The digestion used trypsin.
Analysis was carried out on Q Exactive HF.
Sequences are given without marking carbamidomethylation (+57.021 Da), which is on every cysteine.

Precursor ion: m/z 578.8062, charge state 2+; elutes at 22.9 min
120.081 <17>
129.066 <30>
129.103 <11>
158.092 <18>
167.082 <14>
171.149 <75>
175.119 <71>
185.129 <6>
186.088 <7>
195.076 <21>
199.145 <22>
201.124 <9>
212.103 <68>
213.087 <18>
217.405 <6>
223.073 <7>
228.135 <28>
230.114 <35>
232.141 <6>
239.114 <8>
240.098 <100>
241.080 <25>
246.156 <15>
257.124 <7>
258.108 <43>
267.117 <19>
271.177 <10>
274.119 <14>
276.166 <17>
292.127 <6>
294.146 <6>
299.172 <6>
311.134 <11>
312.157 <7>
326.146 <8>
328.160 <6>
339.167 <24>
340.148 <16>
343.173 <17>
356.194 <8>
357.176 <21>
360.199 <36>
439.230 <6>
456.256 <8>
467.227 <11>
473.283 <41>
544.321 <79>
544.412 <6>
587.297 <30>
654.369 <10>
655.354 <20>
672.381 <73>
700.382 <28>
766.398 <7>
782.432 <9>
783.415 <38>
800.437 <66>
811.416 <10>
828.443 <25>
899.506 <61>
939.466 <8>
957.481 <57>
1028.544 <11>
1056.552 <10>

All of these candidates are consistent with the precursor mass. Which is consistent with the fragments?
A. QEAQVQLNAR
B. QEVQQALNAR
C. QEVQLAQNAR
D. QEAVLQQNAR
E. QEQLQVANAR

The answer is B.

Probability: 0.99
Fragment assignments: 158.09 -> y1-NH3+; 175.12 -> y1+; 185.13 -> internal AL; 186.09 -> internal NA; 228.14 -> internal VQ; 230.11 -> a2+; 240.10 -> b2-H2O+; 241.08 -> b2-NH3+; 246.16 -> y2+; 257.12 -> internal QQ; 258.11 -> b2+; 299.17 -> internal ALN; 328.16 -> internal QQA; 339.17 -> b3-H2O+; 340.15 -> b3-NH3+; 343.17 -> y3-NH3+; 356.19 -> internal VQQ; 357.18 -> b3+; 360.20 -> y3+; 456.26 -> y4-NH3+; 467.23 -> b4-H2O+; 473.28 -> y4+; 544.32 -> y5+; 655.35 -> y6-NH3+; 672.38 -> y6+; 783.42 -> y7-NH3+; 800.44 -> y7+; 899.51 -> y8+; 1028.54 -> y9+